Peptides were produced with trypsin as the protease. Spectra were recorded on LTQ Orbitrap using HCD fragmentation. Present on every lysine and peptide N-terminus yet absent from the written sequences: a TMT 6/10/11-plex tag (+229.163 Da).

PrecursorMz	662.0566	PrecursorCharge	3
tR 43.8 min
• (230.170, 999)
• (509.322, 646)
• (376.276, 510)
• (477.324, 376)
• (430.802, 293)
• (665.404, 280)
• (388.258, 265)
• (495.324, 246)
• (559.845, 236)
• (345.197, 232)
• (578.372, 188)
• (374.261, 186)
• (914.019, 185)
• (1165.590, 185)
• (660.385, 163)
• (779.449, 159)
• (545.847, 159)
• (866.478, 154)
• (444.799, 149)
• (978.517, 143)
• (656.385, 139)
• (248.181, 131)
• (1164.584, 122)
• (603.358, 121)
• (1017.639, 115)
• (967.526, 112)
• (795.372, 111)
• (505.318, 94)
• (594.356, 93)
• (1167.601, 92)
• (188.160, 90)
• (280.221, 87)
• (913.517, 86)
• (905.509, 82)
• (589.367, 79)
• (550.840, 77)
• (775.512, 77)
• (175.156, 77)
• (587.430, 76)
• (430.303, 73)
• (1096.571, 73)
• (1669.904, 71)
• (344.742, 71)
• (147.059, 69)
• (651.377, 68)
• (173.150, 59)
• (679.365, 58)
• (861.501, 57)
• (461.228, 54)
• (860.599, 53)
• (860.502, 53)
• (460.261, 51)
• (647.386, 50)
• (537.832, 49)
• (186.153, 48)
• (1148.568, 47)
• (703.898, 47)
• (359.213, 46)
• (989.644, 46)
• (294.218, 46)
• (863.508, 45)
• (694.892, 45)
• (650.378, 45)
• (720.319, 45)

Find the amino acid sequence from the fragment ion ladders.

The neutral mass calculated from the precursor m/z 662.0566 and charge 3+ is 1983.148 Da.

We read the y series from the C-terminus, starting from water plus a proton (19.018):
y1 376.276: +357.258 = K(+229.16)
y2 477.324: +101.048 = T
y3 578.372: +101.048 = T
y4 665.404: +87.032 = S
y5 779.449: +114.045 = N
y6 866.478: +87.029 = S
y7 967.526: +101.048 = T
y8 1096.571: +129.045 = E
Gap from the last y ion to MH+: 887.58 = a stretch of undetermined residues

b series, read from the N-terminus, starting from a proton (1.007):
b1 587.430: +586.423 = K(+229.16) with the terminal +229.16
b3 775.512: +188.082 = a gap, perhaps S + T
b5 1017.639: +242.127 = a gap, perhaps E + L/I

The complement of y 1096.571 lies 113.08 from b 775.512: L/I

So far the sequence reads K[188.082]LETSNSTTK, with masses in place of the unread parts. L = Leu or Ile.

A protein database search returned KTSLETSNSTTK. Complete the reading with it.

188.082: TS, 188.080 by calculation
Peptide mass: 1983.146 Da (calculated).

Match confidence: 99%
Ion assignments:
230.17: cleaved tag
509.32: b5(2+)
376.28: y1
477.32: y2
665.40: y4
388.26: b3(2+)
559.85: b6(2+)
578.37: y3
660.39: b8(2+)
779.45: y5
866.48: y6
444.80: b4(2+)
656.39: parent-17(3+)
603.36: b7(2+)
1017.64: b5
967.53: y7
594.36: b7-18(2+)
550.84: b6-18(2+)
775.51: b3
587.43: b1
1096.57: y8
344.74: b2(2+)
651.38: b8-18(2+)
703.90: b9(2+)
989.64: a5
294.22: b1(2+)
694.89: b9-18(2+)